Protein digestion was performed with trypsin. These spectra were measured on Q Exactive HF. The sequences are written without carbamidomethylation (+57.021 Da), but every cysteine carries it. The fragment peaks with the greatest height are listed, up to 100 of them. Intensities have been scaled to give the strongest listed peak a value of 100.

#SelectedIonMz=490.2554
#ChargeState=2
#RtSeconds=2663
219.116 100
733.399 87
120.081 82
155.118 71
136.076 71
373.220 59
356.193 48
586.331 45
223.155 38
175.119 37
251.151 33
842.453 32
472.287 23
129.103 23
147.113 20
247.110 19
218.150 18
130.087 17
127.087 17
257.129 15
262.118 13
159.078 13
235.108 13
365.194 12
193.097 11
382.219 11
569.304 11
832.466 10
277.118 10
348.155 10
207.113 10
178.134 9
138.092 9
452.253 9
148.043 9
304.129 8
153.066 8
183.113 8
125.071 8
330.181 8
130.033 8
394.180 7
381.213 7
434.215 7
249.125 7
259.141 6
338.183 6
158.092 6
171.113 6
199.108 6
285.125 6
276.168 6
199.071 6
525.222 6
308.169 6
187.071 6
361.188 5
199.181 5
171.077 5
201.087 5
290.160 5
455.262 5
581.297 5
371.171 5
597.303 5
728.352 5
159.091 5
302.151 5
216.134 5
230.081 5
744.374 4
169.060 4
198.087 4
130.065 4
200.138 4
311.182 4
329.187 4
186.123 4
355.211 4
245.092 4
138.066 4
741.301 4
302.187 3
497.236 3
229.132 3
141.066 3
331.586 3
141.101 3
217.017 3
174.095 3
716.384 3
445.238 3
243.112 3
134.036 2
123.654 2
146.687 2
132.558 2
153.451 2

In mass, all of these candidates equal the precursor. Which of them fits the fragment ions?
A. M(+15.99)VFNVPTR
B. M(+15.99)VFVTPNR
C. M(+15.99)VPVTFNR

Answer A: M(+15.99)VFNVPTR. b and y ions with a match: 9 for A, 6 for B and 4 for C.

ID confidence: 99%
Assigned peaks: 175.119 y1 | 276.168 y2 | 373.220 y3 | 472.287 y4 | 586.331 y5 | 733.399 y6 | 832.466 y7 | 247.110 b2 | 394.180 b3 | 158.092 y1-NH3 | 259.141 y2-NH3 | 355.211 y3-H2O | 356.193 y3-NH3 | 455.262 y4-NH3 | 569.304 y5-NH3 | 183.113 b2-CH4SO | 330.181 b3-CH4SO | 219.116 a2 | 171.113 internal PT-CO | 199.108 internal PT | 262.118 internal FN | 361.188 internal VFN | 120.081 immonium F
Likely also present: HIGGCTDFEAYAK [z=3] - 147.113 y1 | 218.150 y2 | 251.151 b2 | 308.169 b3 | 365.194 b4 | 381.213 y3 | 452.253 y4 | 525.222 b5 | 581.297 y5 | 741.301 b7